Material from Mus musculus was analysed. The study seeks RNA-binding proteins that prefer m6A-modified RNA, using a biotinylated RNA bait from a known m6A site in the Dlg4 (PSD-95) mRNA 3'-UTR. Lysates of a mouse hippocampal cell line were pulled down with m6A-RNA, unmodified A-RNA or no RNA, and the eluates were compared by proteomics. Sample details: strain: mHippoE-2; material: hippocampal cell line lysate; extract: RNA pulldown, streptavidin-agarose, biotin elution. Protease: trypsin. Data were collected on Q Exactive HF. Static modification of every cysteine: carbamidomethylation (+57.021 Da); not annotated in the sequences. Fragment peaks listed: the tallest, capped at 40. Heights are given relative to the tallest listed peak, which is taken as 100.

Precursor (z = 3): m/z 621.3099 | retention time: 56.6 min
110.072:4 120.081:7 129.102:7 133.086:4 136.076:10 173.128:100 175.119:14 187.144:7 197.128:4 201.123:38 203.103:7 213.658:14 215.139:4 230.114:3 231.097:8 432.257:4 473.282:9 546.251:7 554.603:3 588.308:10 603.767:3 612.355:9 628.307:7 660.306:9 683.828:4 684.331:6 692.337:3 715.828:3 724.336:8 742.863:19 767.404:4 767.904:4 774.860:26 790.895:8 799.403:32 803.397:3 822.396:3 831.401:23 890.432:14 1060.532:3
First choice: SILTQIDHIM[Oxidation]M[Oxidation]DKER
Estimated confidence: 99%
Modified residues: oxidation on M10 and oxidation on M11
Molecular formula: C77H132N22O27S2
Monoisotopic mass: 1860.9074 Da
Precursor error: +0.3 ppm
Backbone bonds with an ion: 8 of 14
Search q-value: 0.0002
Protein: Protein AATF (Aatf, Q9JKX4)
Precursor neutral mass: 1860.908 Da
Fragment annotation:
175.119: y(1)
432.257: y(3)
546.251: y(8)²⁺
603.767: y(9)²⁺
660.306: y(10)²⁺
724.336: y(11)²⁺
774.860: y(12)²⁺
831.401: y(13)²⁺
554.603: y(13)³⁺
201.123: b(2)
628.307: y(10)-CH4SO²⁺
692.337: y(11)-CH4SO²⁺
742.863: y(12)-CH4SO²⁺
799.403: y(13)-CH4SO²⁺
822.396: y(13)-H2O²⁺
173.128: a(2)
187.144: internal LT-CO
197.128: internal LT-H2O
215.139: internal LT
230.114: internal TQ
110.072: immonium H